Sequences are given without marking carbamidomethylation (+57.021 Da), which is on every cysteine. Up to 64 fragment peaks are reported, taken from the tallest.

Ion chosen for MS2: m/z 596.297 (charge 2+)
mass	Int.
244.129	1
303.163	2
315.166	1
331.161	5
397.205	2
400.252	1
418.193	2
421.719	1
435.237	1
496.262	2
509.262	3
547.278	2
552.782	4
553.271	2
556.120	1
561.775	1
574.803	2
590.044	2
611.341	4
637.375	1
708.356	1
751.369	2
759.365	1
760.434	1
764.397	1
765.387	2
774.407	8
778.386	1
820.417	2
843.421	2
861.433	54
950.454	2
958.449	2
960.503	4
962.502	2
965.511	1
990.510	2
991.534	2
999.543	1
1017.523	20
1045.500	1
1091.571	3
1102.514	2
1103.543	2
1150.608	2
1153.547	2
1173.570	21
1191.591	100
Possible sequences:
- SSGVSYK[+86.0368]YSK	0.90
Mods: hydroxyisobutyrylation on K7
Chemical formula: C53H82N12O19
Calculated mass: 1190.5819 Da
Share of listed intensity explained: 75%
Bonds covered: 8 of 9
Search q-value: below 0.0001
Protein: Cation-independent mannose-6-phosphate receptor (Igf2r, Q07113)
Protein positions: 2336-2345
Taxon: Mus musculus
Observed mass: 1190.579 Da
Explained peaks:
397.205  y3+ +YSK
611.341  y4+ +K[+86.0368]
774.407  y5+ +Y
861.433  y6+ +S
960.503  y7+ +V
1017.523  y8+ +G
509.262  y8++
552.782  y9++ +S
331.161  b4+
418.193  b5+ +S
958.449  b8+ +YK[+86.0368]Y
843.421  y6-H2O+
303.163  a4+
1191.591  precursor+
244.129  internal SGV

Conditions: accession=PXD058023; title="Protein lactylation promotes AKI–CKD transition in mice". Sample: Mus musculus. Sample conditions: material: kidney. The proteins had been digested by trypsin. The mass spectrometer was timsTOF Pro. Fragment m/z values are singly charged equivalents where a charge could be assigned, and as recorded otherwise.